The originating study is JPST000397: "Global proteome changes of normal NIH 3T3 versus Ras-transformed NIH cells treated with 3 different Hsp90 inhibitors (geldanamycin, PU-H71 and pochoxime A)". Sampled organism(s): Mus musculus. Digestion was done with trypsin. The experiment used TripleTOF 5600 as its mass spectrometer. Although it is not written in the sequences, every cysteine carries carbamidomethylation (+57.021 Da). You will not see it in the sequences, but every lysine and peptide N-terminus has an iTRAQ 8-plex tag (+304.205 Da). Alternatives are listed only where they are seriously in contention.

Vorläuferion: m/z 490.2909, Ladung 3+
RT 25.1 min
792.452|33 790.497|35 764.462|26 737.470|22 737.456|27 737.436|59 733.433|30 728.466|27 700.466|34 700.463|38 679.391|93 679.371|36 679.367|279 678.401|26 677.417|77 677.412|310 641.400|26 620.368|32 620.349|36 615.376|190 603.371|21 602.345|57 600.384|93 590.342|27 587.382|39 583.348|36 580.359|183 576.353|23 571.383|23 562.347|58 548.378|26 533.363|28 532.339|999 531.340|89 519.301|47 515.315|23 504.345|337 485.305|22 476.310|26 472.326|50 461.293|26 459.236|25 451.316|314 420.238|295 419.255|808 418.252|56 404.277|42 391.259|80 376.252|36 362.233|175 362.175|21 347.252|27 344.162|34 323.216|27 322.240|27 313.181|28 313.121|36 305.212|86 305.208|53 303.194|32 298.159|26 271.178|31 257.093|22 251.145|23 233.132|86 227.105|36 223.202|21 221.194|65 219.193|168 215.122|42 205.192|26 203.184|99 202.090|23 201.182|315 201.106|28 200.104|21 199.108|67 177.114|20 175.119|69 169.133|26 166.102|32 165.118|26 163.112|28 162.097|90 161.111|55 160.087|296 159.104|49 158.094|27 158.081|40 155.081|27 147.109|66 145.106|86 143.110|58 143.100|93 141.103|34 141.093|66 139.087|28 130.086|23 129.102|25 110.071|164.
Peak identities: 532.339: b3 | 419.255: b2 | 504.345: a3 | 451.316: y1 | 677.412: y3 | 615.376: b4-CH4SO | 580.359: y2 | 362.233: b1 | 305.212: cleaved tag | 391.259: a2 | 562.347: y2-H2O | 679.371: b4 | 790.497: y4 | 792.452: b5 | 313.181: y5+++ | 764.462: a5
Assignment: GGIM(+15.99)LPEK
Conf.: near certain
Competing matches: none
Modified residues: oxidation on M4 | Chemical formula: C51[13C]14H113N15[15N]2O18S | Theoretical neutral mass: 1467.8581 Da | Mass error: -4.9 ppm | Share of listed intensity explained: 44% | Observed mass: 1467.851 Da